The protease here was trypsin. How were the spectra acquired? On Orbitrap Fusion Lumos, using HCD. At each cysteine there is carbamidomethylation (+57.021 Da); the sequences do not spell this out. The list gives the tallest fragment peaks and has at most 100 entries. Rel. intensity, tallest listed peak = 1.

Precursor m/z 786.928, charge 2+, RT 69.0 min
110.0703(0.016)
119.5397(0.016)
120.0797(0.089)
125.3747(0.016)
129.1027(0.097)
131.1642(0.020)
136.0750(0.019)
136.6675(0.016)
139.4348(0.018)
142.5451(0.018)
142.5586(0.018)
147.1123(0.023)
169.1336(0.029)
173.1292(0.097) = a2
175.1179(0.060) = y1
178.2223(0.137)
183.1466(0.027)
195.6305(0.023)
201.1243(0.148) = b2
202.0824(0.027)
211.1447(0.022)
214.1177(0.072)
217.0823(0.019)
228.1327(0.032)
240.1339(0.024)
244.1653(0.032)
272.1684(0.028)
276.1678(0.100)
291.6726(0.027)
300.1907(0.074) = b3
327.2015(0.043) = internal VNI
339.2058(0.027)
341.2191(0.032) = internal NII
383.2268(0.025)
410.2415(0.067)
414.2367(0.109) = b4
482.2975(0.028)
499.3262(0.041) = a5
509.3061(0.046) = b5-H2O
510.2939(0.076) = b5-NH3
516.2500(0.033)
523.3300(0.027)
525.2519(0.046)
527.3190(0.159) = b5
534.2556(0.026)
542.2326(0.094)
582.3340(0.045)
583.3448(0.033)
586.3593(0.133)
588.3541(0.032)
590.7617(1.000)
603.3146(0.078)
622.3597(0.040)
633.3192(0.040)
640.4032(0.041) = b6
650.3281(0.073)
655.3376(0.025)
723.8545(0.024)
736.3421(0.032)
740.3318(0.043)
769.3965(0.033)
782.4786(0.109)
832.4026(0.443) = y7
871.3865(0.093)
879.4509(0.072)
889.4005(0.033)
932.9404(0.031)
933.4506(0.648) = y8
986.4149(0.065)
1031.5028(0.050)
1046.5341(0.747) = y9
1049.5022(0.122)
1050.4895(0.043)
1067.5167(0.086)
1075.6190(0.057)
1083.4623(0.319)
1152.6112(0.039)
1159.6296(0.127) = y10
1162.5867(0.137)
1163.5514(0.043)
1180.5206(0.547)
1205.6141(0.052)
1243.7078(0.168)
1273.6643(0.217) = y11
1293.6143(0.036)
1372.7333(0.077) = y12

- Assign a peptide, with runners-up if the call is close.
  TVVNIITPSCIAER
Certainty: confident, 99%